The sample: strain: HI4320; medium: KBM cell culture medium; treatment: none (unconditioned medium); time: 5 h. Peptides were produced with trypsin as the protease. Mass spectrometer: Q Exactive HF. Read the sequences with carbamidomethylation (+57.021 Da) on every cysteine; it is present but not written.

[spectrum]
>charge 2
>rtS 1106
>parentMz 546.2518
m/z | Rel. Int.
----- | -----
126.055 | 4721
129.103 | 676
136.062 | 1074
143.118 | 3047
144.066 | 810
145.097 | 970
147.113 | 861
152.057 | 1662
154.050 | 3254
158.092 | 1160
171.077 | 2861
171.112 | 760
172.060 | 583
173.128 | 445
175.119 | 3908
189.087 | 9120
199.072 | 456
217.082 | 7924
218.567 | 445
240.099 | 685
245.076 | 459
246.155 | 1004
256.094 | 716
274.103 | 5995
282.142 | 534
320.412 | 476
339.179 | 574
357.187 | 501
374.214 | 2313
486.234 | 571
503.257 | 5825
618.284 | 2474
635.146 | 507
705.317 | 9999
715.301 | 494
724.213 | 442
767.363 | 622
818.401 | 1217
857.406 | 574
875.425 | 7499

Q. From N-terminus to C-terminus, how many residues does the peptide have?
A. Length: 10 residues.

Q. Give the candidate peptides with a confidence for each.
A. SEGLSDEQAR
Probability: 0.99

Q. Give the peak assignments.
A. GL-CO internal (143.118); y1-NH3+ (158.092); GL internal (171.112); y1+ (175.119); a2+ (189.087); b2-H2O+ (199.072); b2+ (217.082); DE internal (245.076); y2+ (246.155); b3-H2O+ (256.094); b3+ (274.103); y3-NH3+ (357.187); y3+ (374.214); y4-NH3+ (486.234); y4+ (503.257); y5+ (618.284); y6+ (705.317); y7+ (818.401); y8-H2O+ (857.406); y8+ (875.425)

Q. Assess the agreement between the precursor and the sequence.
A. The deviation from the calculated m/z of 546.2518 is 0.0 ppm.

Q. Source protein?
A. NAD-dependent malic enzyme (maeA, B4ESY2, Proteus mirabilis), residues 320 to 329.

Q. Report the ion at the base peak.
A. m/z 705.317 is y6+: the last 6 residues (SDEQAR), charge 1+.